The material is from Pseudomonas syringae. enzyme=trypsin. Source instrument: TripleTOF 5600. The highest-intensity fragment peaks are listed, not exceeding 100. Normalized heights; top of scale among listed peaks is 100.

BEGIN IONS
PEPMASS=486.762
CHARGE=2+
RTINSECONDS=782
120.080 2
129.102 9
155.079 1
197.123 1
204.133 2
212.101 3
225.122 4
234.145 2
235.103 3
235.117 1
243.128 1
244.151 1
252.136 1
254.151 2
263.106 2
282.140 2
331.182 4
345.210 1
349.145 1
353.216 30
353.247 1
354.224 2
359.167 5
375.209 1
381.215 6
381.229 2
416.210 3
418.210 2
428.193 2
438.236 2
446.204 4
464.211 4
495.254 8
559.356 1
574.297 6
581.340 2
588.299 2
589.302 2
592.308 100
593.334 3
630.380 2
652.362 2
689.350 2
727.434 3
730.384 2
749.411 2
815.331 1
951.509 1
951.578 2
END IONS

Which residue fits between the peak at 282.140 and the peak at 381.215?
The spacing of 99.075 matches valine (V), whose residue mass is 99.068.

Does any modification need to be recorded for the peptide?
Yes. To report: cyclisation to pyroglutamate on the N-terminus.

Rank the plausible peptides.
[Gln->pyro-Glu]-QLGVPGGFSK (0.99)

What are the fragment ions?
imm F = 120.080; y1-H2O = 129.102; int(PGG) = 212.101; b2 = 225.122; y2 = 234.145; a3 = 254.151; b3 = 282.140; a4 = 353.216; b4 = 381.215; y4 = 438.236; int(PGGFS) = 446.204; y5 = 495.254; b7-H2O = 574.297; b7 = 592.308; y8-H2O = 730.384

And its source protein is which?
DUF4197 domain-containing protein (CFBP3840_03954, A0A2K4WYM7), residues 52 to 61 (other genes whose proteins hold it: 6).